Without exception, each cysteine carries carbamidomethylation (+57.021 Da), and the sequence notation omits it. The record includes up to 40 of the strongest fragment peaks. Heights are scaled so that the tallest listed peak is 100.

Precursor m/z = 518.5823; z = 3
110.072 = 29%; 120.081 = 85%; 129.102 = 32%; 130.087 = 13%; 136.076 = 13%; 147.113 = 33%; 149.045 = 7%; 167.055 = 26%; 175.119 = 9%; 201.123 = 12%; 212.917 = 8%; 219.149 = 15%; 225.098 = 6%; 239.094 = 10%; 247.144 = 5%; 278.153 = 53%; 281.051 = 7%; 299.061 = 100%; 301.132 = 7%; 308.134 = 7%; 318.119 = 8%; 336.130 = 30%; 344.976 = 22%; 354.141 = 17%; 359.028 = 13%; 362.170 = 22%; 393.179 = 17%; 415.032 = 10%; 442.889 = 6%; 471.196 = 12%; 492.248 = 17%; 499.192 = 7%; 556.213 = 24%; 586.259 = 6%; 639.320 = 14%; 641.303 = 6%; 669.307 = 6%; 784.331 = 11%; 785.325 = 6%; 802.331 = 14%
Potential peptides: unassigned

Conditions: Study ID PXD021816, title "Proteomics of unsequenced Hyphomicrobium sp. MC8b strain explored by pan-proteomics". The origin of the sample is Hyphomicrobium sp. MC8b. Recorded for this sample: strain: MC8b; material: cells; medium: mineral minimal medium; time: exponential phase; genome: PRJEB40967. Proteolytic enzyme: trypsin. The mass spectrometer used for acquisition was Q Exactive HF.